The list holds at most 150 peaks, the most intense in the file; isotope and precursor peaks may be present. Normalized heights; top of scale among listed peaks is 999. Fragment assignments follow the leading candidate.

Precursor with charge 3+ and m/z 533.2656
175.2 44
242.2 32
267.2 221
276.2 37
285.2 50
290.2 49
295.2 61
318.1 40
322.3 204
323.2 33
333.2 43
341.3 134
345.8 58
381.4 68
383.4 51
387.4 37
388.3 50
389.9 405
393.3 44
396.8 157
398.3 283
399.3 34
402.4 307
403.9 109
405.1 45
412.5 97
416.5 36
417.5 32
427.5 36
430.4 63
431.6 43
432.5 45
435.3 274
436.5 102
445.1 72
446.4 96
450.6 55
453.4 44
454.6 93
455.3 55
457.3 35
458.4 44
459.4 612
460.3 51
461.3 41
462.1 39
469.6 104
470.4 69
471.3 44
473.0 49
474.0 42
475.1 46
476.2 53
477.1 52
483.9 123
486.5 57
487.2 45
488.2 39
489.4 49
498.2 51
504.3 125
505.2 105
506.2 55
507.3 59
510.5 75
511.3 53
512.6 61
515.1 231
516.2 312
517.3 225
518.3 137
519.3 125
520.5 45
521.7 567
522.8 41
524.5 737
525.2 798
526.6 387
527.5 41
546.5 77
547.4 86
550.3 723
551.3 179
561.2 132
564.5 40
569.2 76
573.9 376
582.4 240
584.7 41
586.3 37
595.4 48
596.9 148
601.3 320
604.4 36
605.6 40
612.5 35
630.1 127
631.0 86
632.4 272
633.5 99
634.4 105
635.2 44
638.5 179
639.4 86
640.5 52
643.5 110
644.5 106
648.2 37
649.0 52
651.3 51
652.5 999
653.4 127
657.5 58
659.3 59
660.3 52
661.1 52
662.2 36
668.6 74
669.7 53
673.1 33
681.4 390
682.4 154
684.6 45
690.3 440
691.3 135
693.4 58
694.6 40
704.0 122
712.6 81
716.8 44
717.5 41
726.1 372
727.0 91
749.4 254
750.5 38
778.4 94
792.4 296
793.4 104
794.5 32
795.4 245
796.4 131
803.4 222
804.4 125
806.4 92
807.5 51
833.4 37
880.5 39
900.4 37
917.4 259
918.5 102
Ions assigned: 322.3 y2 +FR, 435.3 y3 +L, 550.3 y4 +D, 681.4 y5 +M, 341.3 y5²⁺, 795.4 y6 +N, 398.3 y6²⁺, 454.6 y7²⁺ +L, 285.2 b2 +[+57.0215]-AR, 561.2 b4 +FE, 690.3 b5 +E, 803.4 b6 +L, 402.4 b6²⁺, 917.4 b7 +N, 459.4 b7²⁺, 525.2 b8²⁺ +M, 582.4 b9²⁺ +D, 712.6 b11²⁺ +LF, 436.5 y3 M+1, 551.3 y4 M+1, 682.4 y5 M+1, 691.3 b5 M+1, 796.4 y6 M+1, 804.4 b6 M+1, 918.5 b7 M+1
Top hit: [+57.0215]-ARFEELNMDLFR, low, 55%

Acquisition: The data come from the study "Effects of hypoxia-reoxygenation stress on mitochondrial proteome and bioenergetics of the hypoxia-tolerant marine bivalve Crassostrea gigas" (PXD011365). The biological material was derived from Magallana gigas. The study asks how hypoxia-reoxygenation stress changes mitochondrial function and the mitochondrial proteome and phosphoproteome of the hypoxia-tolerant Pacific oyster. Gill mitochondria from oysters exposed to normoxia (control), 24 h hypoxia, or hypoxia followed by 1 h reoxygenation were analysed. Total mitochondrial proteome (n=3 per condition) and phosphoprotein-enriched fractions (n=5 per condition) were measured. Recorded for this sample: material: gill mitochondria; extract: phosphoprotein-enriched mitochondrial proteins. The sample was digested using trypsin. MS2 fragmentation method: CID. MS2 resolution: low (0.5 m/z tolerance).